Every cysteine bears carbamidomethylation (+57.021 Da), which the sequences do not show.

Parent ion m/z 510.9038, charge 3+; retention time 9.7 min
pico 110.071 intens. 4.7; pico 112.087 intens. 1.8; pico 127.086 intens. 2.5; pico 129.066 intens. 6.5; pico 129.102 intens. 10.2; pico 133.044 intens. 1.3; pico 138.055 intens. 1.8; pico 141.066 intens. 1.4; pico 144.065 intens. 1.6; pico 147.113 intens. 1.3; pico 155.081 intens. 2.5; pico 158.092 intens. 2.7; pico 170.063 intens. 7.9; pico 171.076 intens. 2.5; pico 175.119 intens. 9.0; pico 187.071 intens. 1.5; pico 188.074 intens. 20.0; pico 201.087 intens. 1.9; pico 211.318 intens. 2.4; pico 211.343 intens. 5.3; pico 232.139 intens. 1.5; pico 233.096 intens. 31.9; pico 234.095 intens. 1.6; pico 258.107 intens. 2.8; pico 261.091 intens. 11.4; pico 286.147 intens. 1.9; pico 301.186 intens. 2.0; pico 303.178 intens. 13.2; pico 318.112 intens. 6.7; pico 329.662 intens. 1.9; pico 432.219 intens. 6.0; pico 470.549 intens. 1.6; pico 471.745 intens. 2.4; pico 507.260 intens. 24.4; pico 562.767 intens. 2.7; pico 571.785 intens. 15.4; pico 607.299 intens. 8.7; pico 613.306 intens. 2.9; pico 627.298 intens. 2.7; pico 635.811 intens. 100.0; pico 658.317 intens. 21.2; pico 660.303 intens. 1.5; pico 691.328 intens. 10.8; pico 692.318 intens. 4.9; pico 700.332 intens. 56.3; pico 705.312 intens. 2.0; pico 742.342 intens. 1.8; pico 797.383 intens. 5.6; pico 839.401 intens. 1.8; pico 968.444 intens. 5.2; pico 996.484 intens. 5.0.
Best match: MEGAEAQRPEEAGR
Match probability: 99%
Competing matches: -
Modified residues: none
Molecular formula: C60H99N21O24S
Calculated mass: 1529.6893 Da
Precursor mass error: +0.2 ppm
Explained intensity: 79%
Bonds covered: 11 of 13
Observed mass: 1529.690 Da
Residues the ladder does not order: Q7-R8, P9-E10
Peak annotations: imm(R-NH3) at 112.087; internal-GA at 129.066; y1-NH3 at 158.092; y1 at 175.119; internal-EG at 187.071; internal-AE at 201.087; y2 at 232.139; a2 at 233.096; internal-EGA at 258.107; b2 at 261.091; y3-NH3 at 286.147; y3 at 303.178; b3 at 318.112; y6++ at 329.662; y4 at 432.219; y8++ at 471.745; y9++ at 507.260; y10++ at 571.785; y11++ at 607.299; y12-NH3++ at 627.298; y12++ at 635.811; y6 at 658.317; y13-H2O++ at 691.328; y13++ at 700.332; y7-NH3 at 797.383; y9-NH3 at 996.484

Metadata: Organism of origin: Homo sapiens. Human aortic valve leaflets from heart transplant donors (controls) and from patients with calcific aortic valve disease, the latter split into noncalcified and calcified regions, were profiled by extracellular matrix proteomics to study hyalectan remodelling. This dataset holds the guanidine hydrochloride (core matrisome) extracts. Conditions of this sample: material: aortic valve leaflet; extract: 4 M guanidine hydrochloride extract (core matrisome), deglycosylated. The sample was digested using trypsin. These are HCD spectra acquired on Q Exactive HF.